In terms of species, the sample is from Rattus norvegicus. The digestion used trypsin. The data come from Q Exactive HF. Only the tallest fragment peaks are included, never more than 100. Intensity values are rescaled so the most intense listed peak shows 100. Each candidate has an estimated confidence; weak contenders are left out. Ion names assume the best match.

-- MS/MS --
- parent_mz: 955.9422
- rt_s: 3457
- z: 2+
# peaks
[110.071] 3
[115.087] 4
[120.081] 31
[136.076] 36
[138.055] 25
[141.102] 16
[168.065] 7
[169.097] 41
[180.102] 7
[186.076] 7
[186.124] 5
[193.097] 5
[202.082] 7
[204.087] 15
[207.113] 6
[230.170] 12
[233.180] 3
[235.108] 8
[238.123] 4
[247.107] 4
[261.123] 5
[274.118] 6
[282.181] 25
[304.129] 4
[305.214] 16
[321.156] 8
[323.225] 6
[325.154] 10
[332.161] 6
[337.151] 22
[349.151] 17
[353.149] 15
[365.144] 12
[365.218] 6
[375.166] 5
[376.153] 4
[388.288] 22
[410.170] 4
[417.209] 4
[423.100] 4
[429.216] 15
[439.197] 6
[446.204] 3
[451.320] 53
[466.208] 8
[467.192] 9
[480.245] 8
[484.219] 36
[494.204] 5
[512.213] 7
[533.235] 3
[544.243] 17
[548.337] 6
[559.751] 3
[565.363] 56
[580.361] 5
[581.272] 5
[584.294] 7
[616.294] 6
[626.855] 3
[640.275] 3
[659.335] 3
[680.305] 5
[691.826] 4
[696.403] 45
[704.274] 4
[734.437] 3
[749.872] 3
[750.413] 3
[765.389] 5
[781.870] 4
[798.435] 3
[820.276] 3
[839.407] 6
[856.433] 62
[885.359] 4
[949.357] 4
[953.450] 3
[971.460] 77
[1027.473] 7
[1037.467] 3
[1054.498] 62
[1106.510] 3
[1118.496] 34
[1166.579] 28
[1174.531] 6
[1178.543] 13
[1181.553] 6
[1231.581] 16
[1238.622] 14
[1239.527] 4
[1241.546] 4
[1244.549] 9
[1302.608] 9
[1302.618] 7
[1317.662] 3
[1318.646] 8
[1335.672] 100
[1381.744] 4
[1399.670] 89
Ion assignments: 451.320 = y1 | 565.363 = y2 | 696.403 = y3 | 856.433 = y4 | 971.460 = y5 | 1118.496 = y6 | 1231.581 = y7 | 616.294 = y7(2+) | 1302.618 = y8 | 1399.670 = y9 | 781.870 = y10(2+) | 235.108 = b2 | 349.151 = b4 | 512.213 = b5 | 680.305 = b7 | 548.337 = y2-NH3 | 839.407 = y4-NH3 | 953.450 = y5-H2O | 1054.498 = y6-CH4SO | 584.294 = y7-CH4SO(2+) | 1238.622 = y8-CH4SO | 1335.672 = y9-CH4SO | 691.826 = y9-NH3(2+) | 749.872 = y10-CH4SO(2+) | 274.118 = b3-H2O | 494.204 = b5-H2O | 207.113 = a2 | 321.156 = a4 | 484.219 = a5 | 141.102 = int(PA-CO) | 169.097 = int(PA) | 202.082 = int(SGG) | 261.123 = int(YP) | 282.181 = int(PAL) | 332.161 = int(YPA) | 365.144 = int(SGGY) | 375.166 = int(GGYP) | 376.153 = int(LM[Oxidation]D) | 423.100 = int(M[Oxidation]DC[Carbamidomethyl]) | 429.216 = int(PALM[Oxidation]) | 544.243 = int(PALM[Oxidation]D) | 704.274 = int(PALM[Oxidation]DC[Carbamidomethyl]) | 120.081 = F immonium | 136.076 = Y immonium | 305.214 = cleaved tag
Best match: FSGGYPALM[Oxidation]DC[Carbamidomethyl]MNK[TMTpro] 99%
Modified residues: oxidation on M9, carbamidomethylation on C11 and a TMTpro tag on K14
Elemental formula: C76[13C]7H128N18[15N]2O25S3
Precursor error: +0.1 ppm
Cleavages seen: 11 of 13
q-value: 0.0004
Neutral mass: 1909.870 Da
Residues whose order the peaks leave open: F1-S2